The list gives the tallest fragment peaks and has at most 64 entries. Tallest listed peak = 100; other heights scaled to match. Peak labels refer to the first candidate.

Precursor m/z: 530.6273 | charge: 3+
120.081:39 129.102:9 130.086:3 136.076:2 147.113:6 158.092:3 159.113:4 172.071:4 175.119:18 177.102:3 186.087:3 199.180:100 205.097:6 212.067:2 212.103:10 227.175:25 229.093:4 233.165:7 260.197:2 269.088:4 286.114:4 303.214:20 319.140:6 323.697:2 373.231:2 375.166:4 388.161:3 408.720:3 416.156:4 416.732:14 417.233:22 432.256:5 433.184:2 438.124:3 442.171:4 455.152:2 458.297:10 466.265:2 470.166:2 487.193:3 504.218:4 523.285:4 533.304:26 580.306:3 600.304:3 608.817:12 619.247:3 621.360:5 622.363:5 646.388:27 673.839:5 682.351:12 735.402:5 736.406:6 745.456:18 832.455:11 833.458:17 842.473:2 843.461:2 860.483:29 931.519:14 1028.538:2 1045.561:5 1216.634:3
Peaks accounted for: imm. F (120.081), y1-NH3 (158.092), int(GN) (172.071), y1 (175.119), int(FG-CO) (177.102), int(NA) (186.087), a2 (199.180), int(FG) (205.097), b2 (227.175), int(NN) (229.093), int(GNN) (286.114), y2 (303.214), int(FGN) (319.140), y5²⁺ (323.697), y6²⁺ (373.231), y3 (432.256), int(FGNN) (433.184), y8²⁺ (466.265), y9²⁺ (523.285), y4 (533.304), y10²⁺ (580.306), y11-NH3²⁺ (600.304), y11²⁺ (608.817), y5 (646.388), y12-NH3²⁺ (673.839), y12²⁺ (682.351), y6 (745.456), y7-H2O (842.473), y7-NH3 (843.461), y7 (860.483), y8 (931.519), y9-NH3 (1028.538), y9 (1045.561), y11 (1216.634)
Potential peptides:
1. LLFGNNADVITEKR, firm, 99%
Theoretical neutral mass: 1588.8573 Da | Mass error: +1.7 ppm | Matched intensity: 70% | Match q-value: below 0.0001 | Protein: Aminotransferase (aspC, B6EMI6) | Residues: 84-97 | Organism: Aliivibrio salmonicida

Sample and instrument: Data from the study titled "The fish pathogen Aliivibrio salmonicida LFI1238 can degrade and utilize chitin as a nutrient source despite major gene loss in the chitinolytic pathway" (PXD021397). The material is from Aliivibrio salmonicida LFI1238. Sample details: strain: LFI1238; medium: minimal medium with 1% beta-chitin as sole carbon source; time: mid-exponential phase. Protease used: trypsin. The peptide ions were fragmented by HCD; the mass spectrometer was Q Exactive.